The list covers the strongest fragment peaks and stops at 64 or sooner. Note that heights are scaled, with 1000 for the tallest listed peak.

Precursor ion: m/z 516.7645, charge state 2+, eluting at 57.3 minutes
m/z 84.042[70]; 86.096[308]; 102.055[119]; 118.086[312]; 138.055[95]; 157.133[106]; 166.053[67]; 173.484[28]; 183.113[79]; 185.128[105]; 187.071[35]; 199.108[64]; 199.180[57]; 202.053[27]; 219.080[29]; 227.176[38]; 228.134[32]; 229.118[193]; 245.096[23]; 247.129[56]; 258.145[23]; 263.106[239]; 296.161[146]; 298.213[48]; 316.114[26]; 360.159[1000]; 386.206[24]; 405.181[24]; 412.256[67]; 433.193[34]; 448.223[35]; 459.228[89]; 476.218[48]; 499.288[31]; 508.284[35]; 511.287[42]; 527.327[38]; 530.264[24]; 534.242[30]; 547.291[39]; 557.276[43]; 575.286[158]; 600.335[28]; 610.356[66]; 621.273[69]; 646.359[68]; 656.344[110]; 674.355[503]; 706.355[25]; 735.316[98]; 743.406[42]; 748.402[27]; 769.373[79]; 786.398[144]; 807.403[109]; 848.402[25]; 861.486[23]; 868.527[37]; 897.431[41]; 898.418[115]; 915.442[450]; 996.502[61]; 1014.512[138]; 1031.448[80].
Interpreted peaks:
mz,ion
118.086,y1
247.129,y2
433.193,y4
534.242,y5
621.273,y6
735.316,y7
848.402,y8
185.128,b2
298.213,b3
412.256,b4
499.288,b5
600.335,b6
786.398,b8
915.442,b9
229.118,y2-H2O
769.373,b8-NH3
897.431,b9-H2O
898.418,b9-NH3
157.133,a2
316.114,internal GEE
86.096,imm(L/I)
102.055,imm(E)
Candidate: ALINSTGEEV, 99%
Modified residues: none | Error: +0.9 ppm | Share of listed intensity explained: 39% | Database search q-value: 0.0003 | Source protein: Prelamin-A/C (LMNA, P02545) | Position in protein: 529-538 | Protein's organism: Homo sapiens | Order taken from the database: A1-L2, G7-E8

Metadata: The origin of the sample is Homo sapiens. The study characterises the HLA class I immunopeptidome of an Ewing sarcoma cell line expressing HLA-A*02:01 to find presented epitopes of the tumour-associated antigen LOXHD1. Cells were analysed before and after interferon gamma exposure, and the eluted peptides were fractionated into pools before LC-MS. Recorded for this sample: run type: fraction series; strain: SK-N-MC expressing HLA-A*02:01; material: cells; health: Ewing sarcoma; treatment: untreated; extract: HLA class I peptides (bb7.2 immunoprecipitation); fraction: 5. The peptides were measured without protease digestion. Tandem mass spectra were obtained on Orbitrap Fusion.